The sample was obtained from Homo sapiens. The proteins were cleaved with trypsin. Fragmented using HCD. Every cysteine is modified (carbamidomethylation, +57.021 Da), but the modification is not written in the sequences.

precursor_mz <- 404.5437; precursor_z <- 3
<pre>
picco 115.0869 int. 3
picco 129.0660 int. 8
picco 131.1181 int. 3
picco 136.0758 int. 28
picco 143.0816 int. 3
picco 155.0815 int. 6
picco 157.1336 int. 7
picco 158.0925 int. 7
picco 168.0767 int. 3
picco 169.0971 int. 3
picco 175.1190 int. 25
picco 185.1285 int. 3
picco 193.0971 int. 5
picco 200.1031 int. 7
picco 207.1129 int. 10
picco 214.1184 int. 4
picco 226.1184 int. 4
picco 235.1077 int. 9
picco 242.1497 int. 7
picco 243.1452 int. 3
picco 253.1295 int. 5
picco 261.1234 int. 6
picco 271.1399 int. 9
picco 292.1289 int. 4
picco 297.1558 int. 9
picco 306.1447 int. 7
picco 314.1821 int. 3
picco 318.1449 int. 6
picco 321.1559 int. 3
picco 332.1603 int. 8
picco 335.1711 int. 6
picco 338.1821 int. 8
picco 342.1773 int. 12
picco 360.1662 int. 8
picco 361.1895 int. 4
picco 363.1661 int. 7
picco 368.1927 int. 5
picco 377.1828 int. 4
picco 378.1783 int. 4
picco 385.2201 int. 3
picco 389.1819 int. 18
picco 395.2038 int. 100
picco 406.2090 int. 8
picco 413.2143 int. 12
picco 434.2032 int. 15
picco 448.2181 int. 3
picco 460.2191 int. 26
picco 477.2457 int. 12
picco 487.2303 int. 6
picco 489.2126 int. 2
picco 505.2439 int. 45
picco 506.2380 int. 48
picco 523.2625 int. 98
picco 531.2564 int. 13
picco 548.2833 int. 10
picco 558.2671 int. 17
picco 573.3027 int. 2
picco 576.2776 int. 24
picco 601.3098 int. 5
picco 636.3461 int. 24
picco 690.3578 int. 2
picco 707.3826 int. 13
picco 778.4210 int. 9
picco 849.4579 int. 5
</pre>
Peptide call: AGAYAAALQGYR [99%]
Modified residues: none
Formula: C54H82N16O16
Precursor mass error: -0.2 ppm
Measured neutral mass: 1210.609 Da
Ion assignments:
<pre>
picco 115.0869 int. 3 internal AA-CO
picco 129.0660 int. 8 b2
picco 131.1181 int. 3 ?
picco 136.0758 int. 28 Imm-Y
picco 143.0816 int. 3 internal AA
picco 155.0815 int. 6 ?
picco 157.1336 int. 7 internal AL-CO
picco 158.0925 int. 7 y1-NH3
picco 168.0767 int. 3 ?
picco 169.0971 int. 3 ?
picco 175.1190 int. 25 y1
picco 185.1285 int. 3 internal AL
picco 193.0971 int. 5 ?
picco 200.1031 int. 7 b3
picco 207.1129 int. 10 internal AY-CO
picco 214.1184 int. 4 internal AAA
picco 226.1184 int. 4 ?
picco 235.1077 int. 9 internal AY
picco 242.1497 int. 7 internal LQ
picco 243.1452 int. 3 ?
picco 253.1295 int. 5 ?
picco 261.1234 int. 6 ?
picco 271.1399 int. 9 ?
picco 292.1289 int. 4 internal GAY
picco 297.1558 int. 9 ?
picco 306.1447 int. 7 internal AYA
picco 314.1821 int. 3 ?
picco 318.1449 int. 6 ?
picco 321.1559 int. 3 y2-NH3
picco 332.1603 int. 8 ?
picco 335.1711 int. 6 a4
picco 338.1821 int. 8 y2
picco 342.1773 int. 12 ?
picco 360.1662 int. 8 ?
picco 361.1895 int. 4 ?
picco 363.1661 int. 7 b4
picco 368.1927 int. 5 ?
picco 377.1828 int. 4 internal AYAA
picco 378.1783 int. 4 y3-NH3
picco 385.2201 int. 3 ?
picco 389.1819 int. 18 ?
picco 395.2038 int. 100 y3
picco 406.2090 int. 8 a5
picco 413.2143 int. 12 ?
picco 434.2032 int. 15 b5
picco 448.2181 int. 3 ?
picco 460.2191 int. 26 ?
picco 477.2457 int. 12 a6
picco 487.2303 int. 6 b6-H2O
picco 489.2126 int. 2 ?
picco 505.2439 int. 45 b6
picco 506.2380 int. 48 y4-NH3
picco 523.2625 int. 98 y4
picco 531.2564 int. 13 ?
picco 548.2833 int. 10 a7
picco 558.2671 int. 17 b7-H2O
picco 573.3027 int. 2 ?
picco 576.2776 int. 24 b7
picco 601.3098 int. 5 ?
picco 636.3461 int. 24 y5
picco 690.3578 int. 2 y6-NH3
picco 707.3826 int. 13 y6
picco 778.4210 int. 9 y7
picco 849.4579 int. 5 y8
</pre>